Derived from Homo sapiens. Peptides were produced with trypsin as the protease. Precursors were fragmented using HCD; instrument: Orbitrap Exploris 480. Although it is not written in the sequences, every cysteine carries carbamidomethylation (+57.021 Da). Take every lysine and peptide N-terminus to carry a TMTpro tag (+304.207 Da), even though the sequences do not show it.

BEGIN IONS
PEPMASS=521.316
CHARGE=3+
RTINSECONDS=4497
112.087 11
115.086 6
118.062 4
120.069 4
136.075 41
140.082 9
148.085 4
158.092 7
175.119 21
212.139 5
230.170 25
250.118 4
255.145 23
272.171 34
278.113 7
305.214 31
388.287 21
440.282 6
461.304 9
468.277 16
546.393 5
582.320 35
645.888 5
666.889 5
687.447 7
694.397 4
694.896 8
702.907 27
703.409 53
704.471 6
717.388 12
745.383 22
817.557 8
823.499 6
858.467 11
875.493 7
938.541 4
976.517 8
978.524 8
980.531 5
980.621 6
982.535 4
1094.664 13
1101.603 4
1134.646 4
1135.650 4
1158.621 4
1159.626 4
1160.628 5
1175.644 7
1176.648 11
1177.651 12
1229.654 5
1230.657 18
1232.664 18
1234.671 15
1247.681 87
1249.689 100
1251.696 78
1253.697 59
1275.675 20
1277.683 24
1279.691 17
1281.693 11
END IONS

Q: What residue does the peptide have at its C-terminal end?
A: That is arginine (R).

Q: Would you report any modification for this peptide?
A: No reportable modification.

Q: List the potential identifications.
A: YNYLKPR
Match confidence: 99%

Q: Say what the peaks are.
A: {"112.09": "imm R-17", "136.08": "imm Y", "158.09": "y1-17", "175.12": "y1", "255.15": "y2-17", "272.17": "y2", "305.21": "cleaved tag", "440.28": "a1", "468.28": "b1", "582.32": "b2", "645.89": "b5^2+", "687.45": "y3-17", "704.47": "y3", "717.39": "a3", "745.38": "b3", "817.56": "y4", "823.50": "int(NYLK)", "858.47": "b4", "980.62": "y5", "1094.66": "y6"}

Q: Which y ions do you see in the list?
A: y1, y2, y3, y4, y5 and y6.